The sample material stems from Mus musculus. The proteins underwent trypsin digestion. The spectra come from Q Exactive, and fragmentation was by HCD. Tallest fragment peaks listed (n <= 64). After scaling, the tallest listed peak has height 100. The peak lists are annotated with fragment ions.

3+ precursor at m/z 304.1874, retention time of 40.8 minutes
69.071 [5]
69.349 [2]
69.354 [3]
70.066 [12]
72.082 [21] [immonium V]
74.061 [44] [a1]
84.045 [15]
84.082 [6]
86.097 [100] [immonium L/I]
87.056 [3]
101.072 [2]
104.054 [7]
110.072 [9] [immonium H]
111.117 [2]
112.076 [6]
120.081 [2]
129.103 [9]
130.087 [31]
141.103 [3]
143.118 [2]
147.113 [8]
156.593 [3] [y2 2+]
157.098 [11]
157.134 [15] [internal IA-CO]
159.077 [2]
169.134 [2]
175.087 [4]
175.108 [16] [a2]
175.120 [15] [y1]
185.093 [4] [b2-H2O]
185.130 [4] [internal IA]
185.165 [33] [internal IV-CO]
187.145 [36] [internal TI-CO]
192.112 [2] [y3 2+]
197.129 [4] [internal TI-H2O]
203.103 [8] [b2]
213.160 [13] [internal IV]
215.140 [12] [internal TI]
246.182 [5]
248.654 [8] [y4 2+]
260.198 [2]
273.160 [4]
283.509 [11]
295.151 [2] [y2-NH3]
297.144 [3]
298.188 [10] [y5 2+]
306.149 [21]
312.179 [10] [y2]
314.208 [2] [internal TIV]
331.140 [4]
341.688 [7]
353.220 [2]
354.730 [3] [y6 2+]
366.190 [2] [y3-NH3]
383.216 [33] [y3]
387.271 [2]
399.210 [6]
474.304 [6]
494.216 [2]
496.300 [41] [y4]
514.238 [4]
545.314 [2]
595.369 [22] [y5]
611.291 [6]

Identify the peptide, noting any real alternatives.
TTIVIAHR (confident)

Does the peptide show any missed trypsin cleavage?
There are none.

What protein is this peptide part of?
Phosphatidylcholine translocator ABCB4 (Abcb4, P21440), residues 580 to 587; it is shared, with other genes numbering 4.